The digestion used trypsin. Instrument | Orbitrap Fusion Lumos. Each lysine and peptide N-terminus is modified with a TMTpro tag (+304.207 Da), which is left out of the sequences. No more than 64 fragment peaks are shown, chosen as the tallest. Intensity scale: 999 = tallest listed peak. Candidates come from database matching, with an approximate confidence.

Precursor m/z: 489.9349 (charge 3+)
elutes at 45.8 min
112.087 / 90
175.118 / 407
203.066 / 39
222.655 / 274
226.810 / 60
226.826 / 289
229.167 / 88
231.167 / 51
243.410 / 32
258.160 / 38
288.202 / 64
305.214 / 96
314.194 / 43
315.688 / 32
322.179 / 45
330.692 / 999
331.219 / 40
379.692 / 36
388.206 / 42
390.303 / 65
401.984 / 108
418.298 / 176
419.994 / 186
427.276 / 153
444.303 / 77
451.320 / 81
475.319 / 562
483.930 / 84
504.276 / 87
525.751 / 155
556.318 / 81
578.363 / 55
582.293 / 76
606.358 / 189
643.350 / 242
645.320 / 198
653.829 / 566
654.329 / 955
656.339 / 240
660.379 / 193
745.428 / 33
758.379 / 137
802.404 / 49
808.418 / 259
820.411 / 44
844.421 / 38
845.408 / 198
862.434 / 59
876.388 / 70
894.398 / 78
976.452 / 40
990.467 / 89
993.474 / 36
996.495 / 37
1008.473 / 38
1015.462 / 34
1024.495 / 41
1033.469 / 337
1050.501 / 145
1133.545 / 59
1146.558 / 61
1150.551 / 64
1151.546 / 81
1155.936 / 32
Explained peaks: 175.118 y1+; 331.219 y2+; 444.303 y3+; 222.655 y3++; 660.379 y5+; 330.692 y5++; 388.206 y6++; 862.434 y7+; 993.474 y8+; 1050.501 y9+; 525.751 y9++; 418.298 b1+; 475.319 b2+; 606.358 b3+; 808.418 b5+; 1024.495 b7+; 314.194 y2-NH3+; 427.276 y3-NH3+; 556.318 y4-NH3+; 643.350 y5-NH3+; 322.179 y5-NH3++; 758.379 y6-NH3+; 379.692 y6-NH3++; 844.421 y7-H2O+; 845.408 y7-NH3+; 976.452 y8-NH3+; 1033.469 y9-NH3+; 390.303 a1+; 578.363 a3+; 996.495 a7+; 483.930 precursor-H2O+++; 203.066 SD internal; 112.087 Imm-R-NH3; 305.214 tag ion
Proposed sequence: LGMSDSEIRR, probability 0.99
Molecular formula: C54[13C]7H107N17[15N]2O20S
Calculated monoisotopic mass: 1466.7836 Da
Backbone bonds with an ion: 8 of 9
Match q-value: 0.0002
Observed mass: 1466.783 Da